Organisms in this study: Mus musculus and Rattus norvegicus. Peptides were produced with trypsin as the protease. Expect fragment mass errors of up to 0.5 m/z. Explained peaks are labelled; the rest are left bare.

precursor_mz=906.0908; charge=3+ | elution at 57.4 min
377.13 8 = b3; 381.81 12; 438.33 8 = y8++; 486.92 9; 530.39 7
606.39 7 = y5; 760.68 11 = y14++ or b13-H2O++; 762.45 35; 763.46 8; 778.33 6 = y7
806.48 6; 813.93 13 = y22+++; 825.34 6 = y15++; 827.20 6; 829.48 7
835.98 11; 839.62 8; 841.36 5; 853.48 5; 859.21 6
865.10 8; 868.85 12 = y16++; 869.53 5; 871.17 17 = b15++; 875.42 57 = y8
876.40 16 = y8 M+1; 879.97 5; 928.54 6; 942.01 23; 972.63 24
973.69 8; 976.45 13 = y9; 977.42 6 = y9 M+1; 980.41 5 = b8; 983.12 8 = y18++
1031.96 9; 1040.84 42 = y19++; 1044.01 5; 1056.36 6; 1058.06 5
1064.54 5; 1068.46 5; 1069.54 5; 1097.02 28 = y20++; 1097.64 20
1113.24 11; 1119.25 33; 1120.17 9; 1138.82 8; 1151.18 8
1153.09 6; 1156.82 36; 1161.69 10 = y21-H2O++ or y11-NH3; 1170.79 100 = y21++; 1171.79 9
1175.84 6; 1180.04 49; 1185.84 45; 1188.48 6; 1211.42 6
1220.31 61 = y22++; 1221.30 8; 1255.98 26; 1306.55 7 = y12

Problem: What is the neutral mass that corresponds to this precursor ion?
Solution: 2715.251 Da; that is (m/z − 1.00728) times 3.

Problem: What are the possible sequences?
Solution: NYVM[Oxidation]IDDISELTKDSTPTASESQR (99%)

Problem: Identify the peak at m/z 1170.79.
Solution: m/z 1170.79 is labelled y21++, which refers to the last 21 residues (MIDDISELTKDSTPTASESQR), charge 2+.

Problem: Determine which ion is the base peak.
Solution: m/z 1170.79 is assigned as y21++, that is, the last 21 residues (MIDDISELTKDSTPTASESQR), charge 2+.